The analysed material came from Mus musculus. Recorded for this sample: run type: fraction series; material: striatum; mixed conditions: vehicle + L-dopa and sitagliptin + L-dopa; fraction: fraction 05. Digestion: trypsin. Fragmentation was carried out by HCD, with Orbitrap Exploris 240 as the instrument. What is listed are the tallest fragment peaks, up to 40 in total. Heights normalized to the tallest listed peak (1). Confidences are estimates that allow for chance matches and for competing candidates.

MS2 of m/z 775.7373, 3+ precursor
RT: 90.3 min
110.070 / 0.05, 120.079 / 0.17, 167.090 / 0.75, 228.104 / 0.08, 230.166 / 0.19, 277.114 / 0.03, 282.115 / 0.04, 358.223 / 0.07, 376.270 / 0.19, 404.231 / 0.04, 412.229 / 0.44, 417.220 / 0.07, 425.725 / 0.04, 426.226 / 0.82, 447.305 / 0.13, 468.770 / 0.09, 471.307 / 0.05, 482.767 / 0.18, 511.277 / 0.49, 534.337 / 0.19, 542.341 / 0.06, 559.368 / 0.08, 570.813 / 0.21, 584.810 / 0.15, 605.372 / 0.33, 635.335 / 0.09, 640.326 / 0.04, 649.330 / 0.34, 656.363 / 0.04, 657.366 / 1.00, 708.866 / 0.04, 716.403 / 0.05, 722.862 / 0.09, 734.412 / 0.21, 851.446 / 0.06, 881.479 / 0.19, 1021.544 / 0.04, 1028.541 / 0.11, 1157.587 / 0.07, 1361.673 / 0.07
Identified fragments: y1 376.270, y2 447.305, y3 534.337, y4 605.372, y5 734.412, y6 881.479, y7 1028.541, y8 1157.587, y10 1361.673, b1 358.223, b2 471.307, b3 542.341, b4 657.366, b5 851.446, b5²⁺ 426.226, b6²⁺ 482.767, b7 1021.544, b7²⁺ 511.277, b8²⁺ 584.810, b9²⁺ 649.330, b10²⁺ 722.862, y5-H2O 716.403, b5-H2O²⁺ 417.220, b9-H2O²⁺ 640.326, int. FE 277.114, imm(H) 110.070, imm(F) 120.079, cleaved tag 230.166
Proposed peptides:
1. (tmt)-QLADH(cam)LGFEFFEASAK(tmt) (confidence 90%)
Mods: a TMT 6/10/11-plex tag on the N-terminus, carbamidomethylation on H5 and a TMT 6/10/11-plex tag on K16
Precursor error: -13.2 ppm
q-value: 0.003
Protein: Ras-related protein Rab-3A (Rab3a, P63011)
Location: 152-167
Species: Mus musculus
Observed mass: 2324.190 Da
Order not shown by the fragments: none